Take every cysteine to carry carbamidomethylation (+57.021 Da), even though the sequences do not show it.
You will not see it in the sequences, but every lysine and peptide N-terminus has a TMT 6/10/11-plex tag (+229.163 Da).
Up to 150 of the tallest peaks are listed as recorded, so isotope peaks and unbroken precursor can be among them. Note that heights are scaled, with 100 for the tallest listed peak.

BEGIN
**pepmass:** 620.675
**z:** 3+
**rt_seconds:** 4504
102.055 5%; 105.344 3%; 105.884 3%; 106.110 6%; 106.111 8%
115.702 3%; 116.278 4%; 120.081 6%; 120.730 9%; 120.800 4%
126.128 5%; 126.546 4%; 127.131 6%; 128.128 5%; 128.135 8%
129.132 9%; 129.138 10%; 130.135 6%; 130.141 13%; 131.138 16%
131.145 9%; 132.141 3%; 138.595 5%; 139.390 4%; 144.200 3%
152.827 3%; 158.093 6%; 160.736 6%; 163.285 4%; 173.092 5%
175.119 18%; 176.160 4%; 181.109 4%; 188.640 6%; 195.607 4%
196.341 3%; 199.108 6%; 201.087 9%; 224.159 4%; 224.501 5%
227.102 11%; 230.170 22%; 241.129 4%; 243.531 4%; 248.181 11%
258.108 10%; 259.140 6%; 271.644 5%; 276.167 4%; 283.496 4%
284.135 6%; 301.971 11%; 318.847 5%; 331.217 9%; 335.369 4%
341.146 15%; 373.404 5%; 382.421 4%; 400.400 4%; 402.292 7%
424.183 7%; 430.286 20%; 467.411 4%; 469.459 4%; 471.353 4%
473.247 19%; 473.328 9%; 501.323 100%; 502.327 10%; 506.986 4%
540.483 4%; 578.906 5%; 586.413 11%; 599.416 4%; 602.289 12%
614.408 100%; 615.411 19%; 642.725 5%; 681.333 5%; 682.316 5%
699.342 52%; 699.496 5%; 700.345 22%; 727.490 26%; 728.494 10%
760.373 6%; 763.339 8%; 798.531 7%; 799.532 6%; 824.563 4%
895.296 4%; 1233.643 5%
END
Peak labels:
175.119: y1 +R
276.167: y2 +T
763.339: y6
331.217: b1 +T
430.286: b2 +V
501.323: b3 +A
614.408: b4 +I
727.490: b5 +I
798.531: b6 +A
158.093: y1-NH3
259.140: y2-NH3
473.247: y4-CH4SO
602.289: y5-CH4SO
699.342: y6-CH4SO
402.292: a2
473.328: a3
586.413: a4
699.496: a5
173.092: internal AE-CO
199.108: internal PE-CO
201.087: internal AE
227.102: internal PE
258.108: internal AEG
341.146: internal PEN
102.055: imm. E
230.170: intact tag
126.128: tag reporter
127.131: tag reporter
128.128: tag reporter
128.135: tag reporter
129.132: tag reporter
129.138: tag reporter
130.135: tag reporter
130.141: tag reporter
131.138: tag reporter
131.145: tag reporter
132.141: tag reporter 13C
502.327: b3 13C
615.411: b4 13C
700.345: y6-CH4SO 13C
728.494: b5 13C
799.532: b6 13C
Suggested sequence: TVAIIAEGIPENM[Oxidation]TR, probability 0.99
Chemical formula: C77[13C]4H139N20[15N]O26S
Theoretical neutral mass: 1859.0025 Da
Backbone bonds with an ion: 9 of 14
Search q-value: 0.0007
Precursor neutral mass: 1859.003 Da
Order not shown by the fragments: E7-I9, P10-M13

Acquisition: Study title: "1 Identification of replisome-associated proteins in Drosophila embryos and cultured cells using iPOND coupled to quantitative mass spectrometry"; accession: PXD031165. The sample under study is from Drosophila melanogaster. Recorded for this sample: material: whole embryos; time: 3-5 h after egg laying (post-MZT); extract: iPOND streptavidin pull-down of EdU-labelled nascent chromatin; multiplexed conditions: EdU pulse and thymidine chase replicates. Peptides were produced with trypsin as the protease. Fragmentation was done with HCD.